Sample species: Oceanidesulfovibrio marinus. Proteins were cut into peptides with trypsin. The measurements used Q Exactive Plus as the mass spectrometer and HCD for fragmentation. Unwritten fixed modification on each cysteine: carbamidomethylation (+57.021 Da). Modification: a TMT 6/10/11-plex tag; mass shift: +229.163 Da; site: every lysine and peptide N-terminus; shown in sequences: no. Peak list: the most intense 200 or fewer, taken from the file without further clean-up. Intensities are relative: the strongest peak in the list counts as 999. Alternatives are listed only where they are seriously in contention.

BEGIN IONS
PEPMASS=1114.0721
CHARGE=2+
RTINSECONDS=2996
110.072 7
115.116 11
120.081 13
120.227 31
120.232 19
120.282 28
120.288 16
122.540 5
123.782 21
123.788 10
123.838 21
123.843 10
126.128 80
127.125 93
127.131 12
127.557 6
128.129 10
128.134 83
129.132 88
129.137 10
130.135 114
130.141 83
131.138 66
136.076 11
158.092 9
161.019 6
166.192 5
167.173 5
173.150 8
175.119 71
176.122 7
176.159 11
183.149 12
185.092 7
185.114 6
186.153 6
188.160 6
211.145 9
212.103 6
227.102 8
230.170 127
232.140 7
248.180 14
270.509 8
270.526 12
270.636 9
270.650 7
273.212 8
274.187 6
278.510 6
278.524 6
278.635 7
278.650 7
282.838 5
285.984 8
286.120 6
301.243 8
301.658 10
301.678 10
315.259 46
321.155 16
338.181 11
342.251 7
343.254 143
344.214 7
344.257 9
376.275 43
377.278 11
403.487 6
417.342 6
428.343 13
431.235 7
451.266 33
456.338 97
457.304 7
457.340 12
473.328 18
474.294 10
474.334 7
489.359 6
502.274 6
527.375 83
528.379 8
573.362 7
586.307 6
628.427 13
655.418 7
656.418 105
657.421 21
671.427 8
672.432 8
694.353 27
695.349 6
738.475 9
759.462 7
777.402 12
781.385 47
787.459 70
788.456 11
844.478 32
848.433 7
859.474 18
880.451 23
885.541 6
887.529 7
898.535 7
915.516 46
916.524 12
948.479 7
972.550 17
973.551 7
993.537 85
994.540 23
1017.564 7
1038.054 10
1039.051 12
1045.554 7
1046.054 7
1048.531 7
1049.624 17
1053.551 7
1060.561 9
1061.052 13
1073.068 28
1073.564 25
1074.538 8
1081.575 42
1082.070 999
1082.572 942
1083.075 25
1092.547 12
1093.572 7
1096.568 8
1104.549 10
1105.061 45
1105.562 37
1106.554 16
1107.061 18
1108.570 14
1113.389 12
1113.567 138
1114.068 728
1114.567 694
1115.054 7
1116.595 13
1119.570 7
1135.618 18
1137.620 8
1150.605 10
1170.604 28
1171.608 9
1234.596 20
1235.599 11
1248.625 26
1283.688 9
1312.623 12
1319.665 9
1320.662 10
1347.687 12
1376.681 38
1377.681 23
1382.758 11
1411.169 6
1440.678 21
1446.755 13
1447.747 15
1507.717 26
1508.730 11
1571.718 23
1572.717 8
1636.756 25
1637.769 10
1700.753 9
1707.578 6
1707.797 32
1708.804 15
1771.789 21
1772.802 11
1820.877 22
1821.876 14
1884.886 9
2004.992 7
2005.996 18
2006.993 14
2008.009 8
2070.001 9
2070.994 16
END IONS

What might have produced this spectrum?
LLAEMGAGM(ox)DIVSGGELYR
Posterior probability: 99%
Other contenders: nothing close

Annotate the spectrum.
126.128 → reporter
127.125 → reporter
127.131 → reporter
128.129 → reporter
128.134 → reporter
129.132 → reporter
129.137 → reporter
130.135 → reporter
130.141 → reporter
131.138 → reporter
136.076 → imm Y
158.092 → y1-NH3+
175.119 → y1+
176.122 → y1+ isotope
230.170 → intact tag
315.259 → a1+
321.155 → y2-NH3+
338.181 → y2+
343.254 → b1+
344.257 → b1+ isotope
428.343 → a2+
451.266 → y3+
456.338 → b2+
457.340 → b2+ isotope
527.375 → b3+
528.379 → b3+ isotope
628.427 → a4+
656.418 → b4+
657.421 → b4+ isotope
694.353 → y6+
759.462 → a5+
781.385 → y7+
787.459 → b5+
788.456 → b5+ isotope
844.478 → b6+
880.451 → y8+
915.516 → b7+
916.524 → b7+ isotope
993.537 → y9+
994.540 → y9+ isotope
1082.070 → p-CH4SO++
1082.572 → p-CH4SO++ isotope
1083.075 → p-CH4SO++ 2nd isotope
1105.061 → p-H2O++
1105.562 → p-H2O++ isotope
1108.570 → y10+
1114.068 → p++
1114.567 → p++ isotope
1119.570 → b9+
1170.604 → b10-CH4SO+
1171.608 → b10-CH4SO+ isotope
1234.596 → b10+
1235.599 → b10+ isotope
1248.625 → y12-CH4SO+
1283.688 → b11-CH4SO+
1312.623 → y12+
1319.665 → y13-CH4SO+
1320.662 → y13-CH4SO+ isotope
1347.687 → b11+
1376.681 → y14-CH4SO+
1377.681 → y14-CH4SO+ isotope
1382.758 → b12-CH4SO+
1440.678 → y14+
1446.755 → b12+
1447.747 → b12+ isotope
1507.717 → y15-CH4SO+
1508.730 → y15-CH4SO+ isotope
1571.718 → y15+
1572.717 → y15+ isotope
1636.756 → y16-CH4SO+
1637.769 → y16-CH4SO+ isotope
1700.753 → y16+
1707.797 → y17-CH4SO+
1708.804 → y17-CH4SO+ isotope
1771.789 → y17+
1772.802 → y17+ isotope
1820.877 → y18-CH4SO+
1821.876 → y18-CH4SO+ isotope
1884.886 → y18+

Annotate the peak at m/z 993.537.
You are looking at y9+ at m/z 993.537, which corresponds to the last 9 residues (IVSGGELYR), charge 1+.